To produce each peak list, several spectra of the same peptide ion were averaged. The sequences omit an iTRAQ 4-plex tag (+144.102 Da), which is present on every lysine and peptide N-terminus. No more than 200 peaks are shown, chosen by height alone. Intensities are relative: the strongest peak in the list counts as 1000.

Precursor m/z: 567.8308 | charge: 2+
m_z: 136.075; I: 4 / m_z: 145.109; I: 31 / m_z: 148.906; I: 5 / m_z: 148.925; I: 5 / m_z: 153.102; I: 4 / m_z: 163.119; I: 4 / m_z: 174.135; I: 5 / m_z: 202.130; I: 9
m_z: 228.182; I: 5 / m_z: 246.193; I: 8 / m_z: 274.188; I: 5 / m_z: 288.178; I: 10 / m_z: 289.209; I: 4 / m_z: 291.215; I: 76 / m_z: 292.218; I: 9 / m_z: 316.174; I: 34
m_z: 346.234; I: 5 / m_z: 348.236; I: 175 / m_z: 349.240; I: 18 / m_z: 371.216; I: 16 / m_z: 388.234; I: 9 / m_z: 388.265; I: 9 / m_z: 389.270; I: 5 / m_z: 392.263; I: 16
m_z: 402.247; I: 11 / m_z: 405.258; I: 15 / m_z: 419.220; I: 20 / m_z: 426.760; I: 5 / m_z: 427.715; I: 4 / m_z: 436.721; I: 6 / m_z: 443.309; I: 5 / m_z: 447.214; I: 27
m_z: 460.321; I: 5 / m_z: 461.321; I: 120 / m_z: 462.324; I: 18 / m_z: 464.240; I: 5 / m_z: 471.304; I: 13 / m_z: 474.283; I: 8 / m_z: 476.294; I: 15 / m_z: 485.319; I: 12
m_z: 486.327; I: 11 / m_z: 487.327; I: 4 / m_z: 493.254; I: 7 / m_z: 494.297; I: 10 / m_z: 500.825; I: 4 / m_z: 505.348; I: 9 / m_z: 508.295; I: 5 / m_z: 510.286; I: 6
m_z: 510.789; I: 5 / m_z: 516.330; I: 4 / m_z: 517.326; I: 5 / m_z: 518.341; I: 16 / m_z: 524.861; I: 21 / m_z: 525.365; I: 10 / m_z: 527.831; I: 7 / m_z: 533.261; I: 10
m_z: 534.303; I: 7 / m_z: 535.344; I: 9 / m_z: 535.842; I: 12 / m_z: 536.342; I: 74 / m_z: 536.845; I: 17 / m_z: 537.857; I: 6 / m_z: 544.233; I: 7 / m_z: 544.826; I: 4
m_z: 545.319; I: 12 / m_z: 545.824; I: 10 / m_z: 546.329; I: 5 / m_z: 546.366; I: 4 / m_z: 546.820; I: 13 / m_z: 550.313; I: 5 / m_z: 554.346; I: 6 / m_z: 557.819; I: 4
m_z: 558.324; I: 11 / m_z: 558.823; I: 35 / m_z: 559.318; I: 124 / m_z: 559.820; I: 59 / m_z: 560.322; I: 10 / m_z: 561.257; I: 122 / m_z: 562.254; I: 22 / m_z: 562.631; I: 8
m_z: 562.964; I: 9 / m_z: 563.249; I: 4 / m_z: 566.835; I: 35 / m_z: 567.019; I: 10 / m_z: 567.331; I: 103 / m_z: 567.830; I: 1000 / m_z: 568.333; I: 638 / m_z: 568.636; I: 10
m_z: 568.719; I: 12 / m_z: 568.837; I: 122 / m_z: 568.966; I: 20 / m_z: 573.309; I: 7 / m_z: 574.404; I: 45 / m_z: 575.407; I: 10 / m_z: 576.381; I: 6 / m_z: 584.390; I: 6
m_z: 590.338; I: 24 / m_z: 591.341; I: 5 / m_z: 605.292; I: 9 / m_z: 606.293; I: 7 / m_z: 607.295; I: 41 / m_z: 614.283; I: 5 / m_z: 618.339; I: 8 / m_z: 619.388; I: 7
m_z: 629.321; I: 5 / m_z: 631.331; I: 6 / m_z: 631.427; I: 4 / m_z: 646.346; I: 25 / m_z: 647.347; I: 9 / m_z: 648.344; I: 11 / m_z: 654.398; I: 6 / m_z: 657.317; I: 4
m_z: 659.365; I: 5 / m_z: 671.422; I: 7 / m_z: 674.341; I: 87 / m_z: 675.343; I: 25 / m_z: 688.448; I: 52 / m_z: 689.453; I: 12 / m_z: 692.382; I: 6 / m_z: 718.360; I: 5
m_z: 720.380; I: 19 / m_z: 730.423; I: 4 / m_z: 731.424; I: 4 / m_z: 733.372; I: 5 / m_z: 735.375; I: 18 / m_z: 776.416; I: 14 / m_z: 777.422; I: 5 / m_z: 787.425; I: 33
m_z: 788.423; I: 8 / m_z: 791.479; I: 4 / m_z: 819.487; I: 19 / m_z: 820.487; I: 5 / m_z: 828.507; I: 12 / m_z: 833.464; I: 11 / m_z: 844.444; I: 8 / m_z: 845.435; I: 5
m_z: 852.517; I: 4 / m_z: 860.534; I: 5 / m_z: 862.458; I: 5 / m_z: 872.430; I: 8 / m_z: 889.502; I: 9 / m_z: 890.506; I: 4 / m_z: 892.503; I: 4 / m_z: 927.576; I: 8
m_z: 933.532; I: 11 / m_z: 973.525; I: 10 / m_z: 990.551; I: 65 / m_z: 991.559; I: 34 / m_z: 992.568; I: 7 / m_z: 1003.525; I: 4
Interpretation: GNMNLIGK (confidence 99%)
Intensity explained: 73% | Order taken from the database: none
Fragment ions: cleaved tag at 145.109; a(1) at 174.135; b(1) at 202.130; y(1)-NH3 at 274.188; a(2) at 288.178; y(1) at 291.215; y(1) isotope at 292.218; b(2) at 316.174; y(2) at 348.236; y(2) isotope at 349.240; a(3) at 419.220; y(3)-H2O at 443.309; b(3) at 447.214; y(3) at 461.321; y(3) isotope at 462.324; a(4) at 533.261; b(4)-NH3 at 544.233; parent-H2O^2+ at 558.823; parent-NH3^2+ at 559.318; parent-NH3^2+ isotope at 559.820; parent-NH3^2+ 2nd isotope at 560.322; b(4) at 561.257; b(4) isotope at 562.254; b(4) 2nd isotope at 563.249; parent^2+ at 567.830; parent^2+ isotope at 568.333; parent^2+ 2nd isotope at 568.837; y(4) at 574.404; y(4) isotope at 575.407; a(5) at 646.346; a(5) isotope at 647.347; b(5)-NH3 at 657.317; y(5)-NH3 at 671.422; b(5) at 674.341; b(5) isotope at 675.343; y(5) at 688.448; y(5) isotope at 689.453; b(6) at 787.425; b(6) isotope at 788.423; y(6) at 819.487; y(6) isotope at 820.487; b(7) at 844.444; b(7) isotope at 845.435; y(7) at 933.532

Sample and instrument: The biological source of the sample is Plasmodium falciparum. Fragmentation was done with HCD.